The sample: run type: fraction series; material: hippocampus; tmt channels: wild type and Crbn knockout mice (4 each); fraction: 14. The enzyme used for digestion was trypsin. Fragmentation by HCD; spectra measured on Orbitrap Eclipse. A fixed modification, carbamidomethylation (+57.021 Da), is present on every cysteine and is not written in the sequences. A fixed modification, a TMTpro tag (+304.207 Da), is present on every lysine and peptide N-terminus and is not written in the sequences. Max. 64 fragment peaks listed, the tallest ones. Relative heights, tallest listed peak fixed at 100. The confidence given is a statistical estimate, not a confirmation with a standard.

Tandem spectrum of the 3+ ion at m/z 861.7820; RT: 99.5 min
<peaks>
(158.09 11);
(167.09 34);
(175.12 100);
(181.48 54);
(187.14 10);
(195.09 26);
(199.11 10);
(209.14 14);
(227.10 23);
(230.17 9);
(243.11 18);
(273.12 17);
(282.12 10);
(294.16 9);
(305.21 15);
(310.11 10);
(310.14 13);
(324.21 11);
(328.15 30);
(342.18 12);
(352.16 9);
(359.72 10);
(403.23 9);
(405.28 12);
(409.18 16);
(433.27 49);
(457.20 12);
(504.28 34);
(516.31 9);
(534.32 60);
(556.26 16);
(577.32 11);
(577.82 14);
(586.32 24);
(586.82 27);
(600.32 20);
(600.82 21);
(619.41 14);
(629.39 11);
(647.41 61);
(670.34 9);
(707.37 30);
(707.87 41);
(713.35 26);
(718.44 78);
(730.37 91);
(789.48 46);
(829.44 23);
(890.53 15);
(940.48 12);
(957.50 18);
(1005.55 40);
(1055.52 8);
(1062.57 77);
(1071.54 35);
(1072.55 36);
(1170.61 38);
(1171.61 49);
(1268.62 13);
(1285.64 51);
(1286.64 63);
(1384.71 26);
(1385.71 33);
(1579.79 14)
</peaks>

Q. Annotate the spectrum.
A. 158.09 [y1-NH3]; 167.09 [internal GH-CO]; 175.12 [y1]; 195.09 [internal GH]; 199.11 [internal PE-CO]; 227.10 [internal PE]; 243.11 [internal NQ]; 273.12 [y2-NH3]; 294.16 [internal GHV]; 305.21 [cleaved tag]; 310.11 [internal DGH]; 310.14 [internal PET-H2O]; 328.15 [internal PET]; 342.18 [internal VNQ]; 352.16 [internal HVD]; 403.23 [y3]; 405.28 [a1]; 409.18 [internal DGHV]; 433.27 [b1]; 457.20 [internal DVNQ]; 504.28 [y4]; 516.31 [b2-H2O]; 534.32 [b2]; 556.26 [internal PETLD]; 600.32 [b9²⁺]; 600.82 [b9²⁺ 13C]; 619.41 [a3]; 629.39 [b3-H2O]; 647.41 [b3]; 707.37 [b11²⁺]; 707.87 [b11²⁺ 13C]; 713.35 [y6-NH3]; 718.44 [b4]; 730.37 [y6]; 789.48 [b5]; 829.44 [y7]; 890.53 [b6]; 940.48 [y8-NH3]; 957.50 [y8]; 1005.55 [b7]; 1062.57 [b8]; 1071.54 [y9]; 1072.55 [y9 13C]; 1170.61 [y10]; 1171.61 [y10 13C]; 1268.62 [y11-NH3]; 1285.64 [y11]; 1286.64 [y11 13C]; 1384.71 [y12]; 1385.71 [y12 13C]

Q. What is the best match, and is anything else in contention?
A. QTLAATDGHVDVNQVPETLDR - 0.99

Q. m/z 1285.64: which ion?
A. That peak, m/z 1285.64, is y11: the last 11 residues (DVNQVPETLDR), charge 1+.